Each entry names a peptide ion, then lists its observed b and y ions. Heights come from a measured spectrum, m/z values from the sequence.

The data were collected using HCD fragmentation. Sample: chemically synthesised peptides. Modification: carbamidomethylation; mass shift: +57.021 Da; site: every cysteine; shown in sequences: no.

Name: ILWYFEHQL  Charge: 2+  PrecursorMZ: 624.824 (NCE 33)
132.102 = 34 y1; 227.175 = 521 b2; 260.160 = 151 y2; 397.219 = 999 y3; 413.255 = 113 b3
418.701 = 21 y6^2+; 526.262 = 253 y4; 673.330 = 706 y5; 836.394 = 954 y6; 1022.473 = 849 y7
1135.557 = 210 y8

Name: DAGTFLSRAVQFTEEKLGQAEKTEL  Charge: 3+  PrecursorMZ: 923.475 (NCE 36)
132.102 = 185 y1; 187.071 = 999 b2; 244.093 = 739 b3; 261.145 = 90 y2; 345.140 = 816 b4
362.192 = 321 y3; 424.717 = 136 b8^2+; 460.235 = 192 b9^2+; 490.287 = 807 y4; 492.209 = 203 b5
509.769 = 135 b10^2+; 558.817 = 230 y10^2+; 573.799 = 313 b11^2+; 605.293 = 128 b6; 619.330 = 280 y5
623.338 = 165 y11^2+; 647.333 = 122 b12^2+; 687.859 = 51 y12^2+; 690.367 = 304 y6; 697.857 = 94 b13^2+
738.383 = 106 y13^2+; 762.378 = 73 b14^2+; 811.917 = 52 y14^2+; 818.425 = 113 y7; 826.899 = 29 b15^2+
848.426 = 163 b8; 875.447 = 705 y8; 875.947 = 47 y15^2+; 890.947 = 44 b16^2+; 919.463 = 357 b9
925.481 = 49 y16^2+; 947.489 = 543 b17^2+; 976.000 = 129 b18^2+; 988.531 = 382 y9; 1018.532 = 714 b10
1040.029 = 83 b19^2+; 1075.547 = 81 b20^2+; 1082.566 = 196 y19^2+; 1116.626 = 150 y10; 1139.108 = 129 y20^2+
1140.069 = 242 b21^2+; 1146.590 = 505 b11; 1204.116 = 339 b22^2+; 1212.642 = 133 y21^2+; 1245.668 = 80 y11
1254.640 = 57 b23^2+; 1291.677 = 72 y23^2+; 1293.659 = 50 b12

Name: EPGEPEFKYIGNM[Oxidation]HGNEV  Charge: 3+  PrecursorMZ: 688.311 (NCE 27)
118.086 = 31 y1; 227.103 = 87 b2; 247.129 = 5 y2; 284.124 = 25 b3; 361.172 = 4 y3
413.167 = 19 b4; 418.193 = 5 y4; 437.180 = 6 y8^2+; 493.722 = 9 y9^2+; 555.252 = 28 y5
575.253 = 9 y10^2+; 639.301 = 29 y11^2+; 702.288 = 21 y6; 712.835 = 112 y12^2+; 777.356 = 40 y13^2+
816.331 = 26 y7; 825.883 = 999 y14^2+; 851.880 = 6 b15^2+; 873.352 = 201 y8; 918.915 = 87 y16^2+
967.441 = 6 y17^2+; 973.423 = 5 b17^2+; 986.436 = 57 y9; 1149.499 = 52 y10; 1277.594 = 10 y11
1424.663 = 5 y12

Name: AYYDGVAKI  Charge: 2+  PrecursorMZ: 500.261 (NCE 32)
132.102 = 136 y1; 235.108 = 367 b2; 260.197 = 325 y2; 331.234 = 285 y3; 398.171 = 18 b3
430.302 = 35 y4; 464.742 = 22 y8^2+; 487.324 = 347 y5; 602.351 = 414 y6; 669.288 = 17 b6
765.414 = 999 y7; 928.477 = 103 y8

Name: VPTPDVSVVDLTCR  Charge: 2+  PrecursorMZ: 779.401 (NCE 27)
175.119 = 55 y1; 197.128 = 388 b2; 298.176 = 468 b3; 335.150 = 31 y2; 436.197 = 76 y3
510.256 = 150 b5; 549.281 = 266 y4; 609.324 = 100 b6; 630.816 = 999 y11^2+; 664.308 = 221 y5
681.340 = 324 y12^2+; 696.356 = 39 b7; 729.867 = 505 y13^2+; 763.377 = 355 y6; 795.425 = 43 b8
862.445 = 184 y7; 894.493 = 21 b9; 949.477 = 513 y8; 1009.520 = 100 b10; 1048.546 = 220 y9
1163.573 = 99 y10; 1260.625 = 934 y11; 1361.673 = 319 y12; 1458.726 = 34 y13

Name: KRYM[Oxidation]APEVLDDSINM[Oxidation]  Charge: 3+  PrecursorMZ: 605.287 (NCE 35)
166.053 = 999 y1; 280.096 = 509 y2; 285.203 = 12 b2; 333.673 = 10 b5^2+; 382.200 = 26 b6^2+
393.180 = 14 y3; 446.721 = 149 b7^2+; 496.255 = 224 b8^2+; 552.797 = 94 b9^2+; 595.302 = 35 b4
610.311 = 121 b10^2+; 666.339 = 73 b5; 667.824 = 169 b11^2+; 711.340 = 155 b12^2+; 763.392 = 10 b6
767.882 = 17 b13^2+; 824.904 = 17 b14^2+; 892.435 = 74 b7; 991.503 = 62 b8; 1104.587 = 23 b9
1219.614 = 11 b10

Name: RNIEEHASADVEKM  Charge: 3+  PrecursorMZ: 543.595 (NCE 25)
150.058 = 121 y1; 278.153 = 164 y2; 390.193 = 410 b6^2+; 407.196 = 37 y3; 425.712 = 311 b7^2+
469.228 = 107 b8^2+; 494.232 = 101 y9^2+; 504.746 = 61 b9^2+; 506.264 = 91 y4; 513.278 = 125 b4
558.753 = 119 y10^2+; 562.260 = 694 b10^2+; 611.794 = 331 b11^2+; 621.291 = 36 y5; 642.321 = 125 b5
676.315 = 999 b12^2+; 692.328 = 42 y6; 740.363 = 144 b13^2+; 779.360 = 174 y7; 779.379 = 174 b6
850.398 = 131 y8; 850.417 = 131 b7

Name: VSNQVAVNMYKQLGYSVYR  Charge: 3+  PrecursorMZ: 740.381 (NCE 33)
175.119 = 390 y1; 187.108 = 210 b2; 301.151 = 88 b3; 338.182 = 121 y2; 429.209 = 285 b4
437.251 = 37 y3; 524.283 = 225 y4; 528.278 = 46 b5; 557.306 = 143 y9^2+; 638.838 = 46 y10^2+
687.346 = 160 y5; 704.358 = 53 y11^2+; 744.367 = 999 y6; 761.380 = 289 y12^2+; 810.914 = 233 y13^2+
846.432 = 829 y14^2+; 857.452 = 527 y7; 895.967 = 441 y15^2+; 943.467 = 37 b9; 959.996 = 36 y16^2+
985.510 = 819 y8; 1017.017 = 44 y17^2+; 1060.533 = 549 y18^2+; 1113.605 = 567 y9; 1276.668 = 301 y10
1407.709 = 140 y11; 1521.752 = 117 y12; 1620.820 = 37 y13

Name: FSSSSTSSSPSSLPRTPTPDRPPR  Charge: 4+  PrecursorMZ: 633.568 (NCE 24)
235.108 = 334 b2; 263.166 = 80 y4^2+; 322.140 = 39 b3; 409.172 = 50 b4; 496.204 = 36 b5
526.290 = 9 y14^3+; 558.641 = 160 y15^3+; 587.652 = 249 y16^3+; 597.251 = 16 b6; 616.662 = 414 y17^3+
645.357 = 17 y11^2+; 645.673 = 757 y18^3+; 679.355 = 839 y19^3+; 684.284 = 10 b7; 708.366 = 721 y20^3+
737.377 = 539 y21^3+; 766.388 = 999 y22^3+; 771.316 = 5 b8; 788.931 = 8 y14^2+; 795.398 = 264 y23^3+
837.458 = 42 y15^2+; 838.453 = 22 y7; 880.974 = 17 y16^2+; 924.490 = 20 y17^2+; 968.006 = 13 y18^2+
1018.530 = 11 y19^2+

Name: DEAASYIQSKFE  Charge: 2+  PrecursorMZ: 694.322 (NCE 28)
148.060 = 185 y1; 245.077 = 999 b2; 295.129 = 330 y2; 316.114 = 920 b3; 376.203 = 8 y6^2+
387.151 = 253 b4; 423.224 = 213 y3; 457.735 = 7 y7^2+; 474.183 = 87 b5; 501.251 = 12 y8^2+
510.256 = 340 y4; 547.262 = 7 b10^2+; 572.288 = 16 y10^2+; 636.809 = 6 y11^2+; 637.246 = 81 b6
638.314 = 233 y5; 750.330 = 78 b7; 751.398 = 269 y6; 878.389 = 23 b8; 914.462 = 160 y7
965.421 = 29 b9; 1001.494 = 309 y8; 1072.531 = 167 y9; 1093.516 = 19 b10; 1143.568 = 116 y10
1240.584 = 22 b11

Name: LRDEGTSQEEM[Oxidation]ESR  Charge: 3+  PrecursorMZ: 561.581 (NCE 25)
175.119 = 85 y1; 262.151 = 277 y2; 269.618 = 69 y4^2+; 270.192 = 27 b2; 286.145 = 18 b5^2+
334.139 = 131 y5^2+; 336.669 = 150 b6^2+; 380.185 = 123 b7^2+; 385.219 = 34 b3; 391.194 = 300 y3
398.661 = 115 y6^2+; 444.215 = 248 b8^2+; 462.690 = 239 y7^2+; 506.206 = 184 y8^2+; 508.736 = 377 b9^2+
514.262 = 91 b4; 538.229 = 674 y4; 571.283 = 182 b5; 573.257 = 144 b10^2+; 646.775 = 72 b11^2+
667.272 = 898 y5; 672.331 = 864 b6; 711.296 = 45 b12^2+; 754.812 = 21 b13^2+; 759.363 = 474 b7
796.314 = 999 y6; 887.422 = 321 b8; 924.373 = 155 y7; 1011.405 = 54 y8; 1016.464 = 142 b9
1145.507 = 35 b10

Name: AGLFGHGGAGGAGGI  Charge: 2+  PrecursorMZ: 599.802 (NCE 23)
129.066 = 16 b2; 132.102 = 513 y1; 189.123 = 653 y2; 242.150 = 218 b3; 246.145 = 795 y3
317.182 = 175 y4; 374.203 = 135 y5; 389.218 = 74 b4; 431.225 = 215 y6; 441.714 = 91 b11^2+
446.240 = 16 b5; 477.233 = 254 b12^2+; 479.230 = 184 y12^2+; 502.262 = 53 y7; 505.744 = 594 b13^2+
534.255 = 999 b14^2+; 535.773 = 148 y13^2+; 559.283 = 25 y8; 564.283 = 58 y14^2+; 583.299 = 85 b6
616.305 = 64 y9; 640.320 = 29 b7; 697.342 = 59 b8; 753.364 = 22 y10; 768.379 = 195 b9
810.385 = 197 y11; 825.400 = 120 b10; 882.422 = 181 b11; 953.459 = 612 b12; 957.454 = 147 y12
1010.480 = 332 b13; 1067.502 = 371 b14; 1070.538 = 6 y13; 1127.559 = 6 y14

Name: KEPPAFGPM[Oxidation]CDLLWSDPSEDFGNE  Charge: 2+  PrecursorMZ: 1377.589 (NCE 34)
148.060 = 49 y1; 258.145 = 162 b2; 262.103 = 213 y2; 319.125 = 186 y3; 355.198 = 100 b3
452.250 = 23 b4; 466.193 = 252 y4; 523.287 = 286 b5; 581.220 = 130 y5; 670.356 = 443 b6
680.307 = 40 b12^2+; 727.377 = 213 b7; 736.849 = 57 b13^2+; 797.295 = 41 y7; 829.889 = 42 b14^2+
894.348 = 999 y8; 930.918 = 18 b16^2+; 971.466 = 50 b9; 1009.375 = 101 y9; 1096.406 = 52 y10
1131.496 = 16 b10; 1218.530 = 15 b21^2+; 1246.523 = 65 b11; 1282.486 = 66 y11; 1359.607 = 66 b12
1472.691 = 56 b13

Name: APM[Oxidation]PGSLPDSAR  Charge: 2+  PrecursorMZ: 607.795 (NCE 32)
169.097 = 58 b2; 175.119 = 22 y1; 246.156 = 5 y2; 316.133 = 74 b3; 333.188 = 113 y3
413.185 = 6 b4; 448.215 = 6 y4; 450.233 = 115 y9^2+; 470.207 = 6 b5; 523.750 = 60 y10^2+
545.268 = 172 y5; 557.239 = 5 b6; 572.277 = 105 y11^2+; 658.352 = 38 y6; 670.323 = 7 b7
745.384 = 49 y7; 802.405 = 91 y8; 899.458 = 999 y9; 1046.494 = 74 y10; 1143.546 = 2 y11